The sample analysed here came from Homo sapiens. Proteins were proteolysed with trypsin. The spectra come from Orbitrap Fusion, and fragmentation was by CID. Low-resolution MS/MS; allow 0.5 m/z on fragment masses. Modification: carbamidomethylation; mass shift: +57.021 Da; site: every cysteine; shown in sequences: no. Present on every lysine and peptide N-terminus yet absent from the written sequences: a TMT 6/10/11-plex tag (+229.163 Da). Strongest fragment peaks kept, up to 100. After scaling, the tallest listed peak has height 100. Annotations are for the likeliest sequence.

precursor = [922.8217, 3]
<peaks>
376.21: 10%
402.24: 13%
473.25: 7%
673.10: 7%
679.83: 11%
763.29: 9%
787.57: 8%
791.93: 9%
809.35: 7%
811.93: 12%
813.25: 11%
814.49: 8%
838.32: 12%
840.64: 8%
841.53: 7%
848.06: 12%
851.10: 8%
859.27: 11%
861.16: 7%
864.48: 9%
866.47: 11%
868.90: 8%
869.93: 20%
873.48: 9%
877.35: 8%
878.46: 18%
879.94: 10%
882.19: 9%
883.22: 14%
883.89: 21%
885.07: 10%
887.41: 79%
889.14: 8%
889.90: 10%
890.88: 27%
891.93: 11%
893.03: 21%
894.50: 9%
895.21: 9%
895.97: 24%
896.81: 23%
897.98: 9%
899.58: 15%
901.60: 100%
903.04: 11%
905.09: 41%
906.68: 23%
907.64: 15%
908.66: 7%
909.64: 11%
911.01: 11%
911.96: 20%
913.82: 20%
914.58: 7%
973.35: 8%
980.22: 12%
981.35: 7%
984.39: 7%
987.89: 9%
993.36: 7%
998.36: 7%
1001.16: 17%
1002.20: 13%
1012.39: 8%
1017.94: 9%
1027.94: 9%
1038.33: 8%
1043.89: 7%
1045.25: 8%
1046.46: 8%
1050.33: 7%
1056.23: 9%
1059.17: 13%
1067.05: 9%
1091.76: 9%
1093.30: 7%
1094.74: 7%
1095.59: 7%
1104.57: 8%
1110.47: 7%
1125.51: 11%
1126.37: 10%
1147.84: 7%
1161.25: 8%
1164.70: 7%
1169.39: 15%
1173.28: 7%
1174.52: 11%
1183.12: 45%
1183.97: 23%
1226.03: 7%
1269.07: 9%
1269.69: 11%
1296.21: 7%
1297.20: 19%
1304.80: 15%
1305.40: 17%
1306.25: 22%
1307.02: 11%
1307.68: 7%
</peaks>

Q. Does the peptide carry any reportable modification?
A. Negative.

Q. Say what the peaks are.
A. 402.24 y3, 679.83 y10²⁺, 911.96 b13²⁺, 984.39 y9-NH3, 1059.17 y17²⁺, 1125.51 b17²⁺, 1164.70 a9, 1169.39 y19²⁺, 1183.12 b18²⁺

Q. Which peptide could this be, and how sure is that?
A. SLGYLCGLVSEKGPNSEDLNR (prob. 0.99)

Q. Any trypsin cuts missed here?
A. 1 in total, after K12.

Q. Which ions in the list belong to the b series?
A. b13, b17 and b18.

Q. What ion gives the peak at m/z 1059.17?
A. m/z 1059.17 is due to y17²⁺, that is, the last 17 residues (LCGLVSEKGPNSEDLNR), charge 2+.

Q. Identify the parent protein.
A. Trafficking protein particle complex subunit 10 (TRAPPC10, P48553), residues 398 to 418.